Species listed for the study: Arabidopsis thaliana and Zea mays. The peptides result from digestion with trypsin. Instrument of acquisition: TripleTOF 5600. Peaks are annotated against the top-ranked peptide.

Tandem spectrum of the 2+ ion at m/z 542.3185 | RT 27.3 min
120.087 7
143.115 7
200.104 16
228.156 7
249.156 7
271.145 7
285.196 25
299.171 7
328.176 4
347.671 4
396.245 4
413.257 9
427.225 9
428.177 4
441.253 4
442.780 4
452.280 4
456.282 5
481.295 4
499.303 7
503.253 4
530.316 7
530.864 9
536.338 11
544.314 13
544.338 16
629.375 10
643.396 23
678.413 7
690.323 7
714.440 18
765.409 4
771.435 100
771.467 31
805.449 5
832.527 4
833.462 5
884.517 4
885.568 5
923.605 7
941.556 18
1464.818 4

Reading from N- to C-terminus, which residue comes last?
R, arginine.

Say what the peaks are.
b(3) = 200.104; int. AVQ = 299.171; a(6) = 413.257; b(6) = 441.253; y(9)^2+ = 442.780; y(5) = 544.314; y(6) = 643.396; y(7) = 714.440; y(8) = 771.435; y(9) = 884.517; y(10) = 941.556

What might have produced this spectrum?
AAGIGAVQAVAR (prob. 99%)

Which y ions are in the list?
y5, y6, y7, y8, y9 and y10.

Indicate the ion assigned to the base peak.
Ion: y(8). m/z: 771.435. Corresponds to the last 8 residues (GAVQAVAR), charge 1+.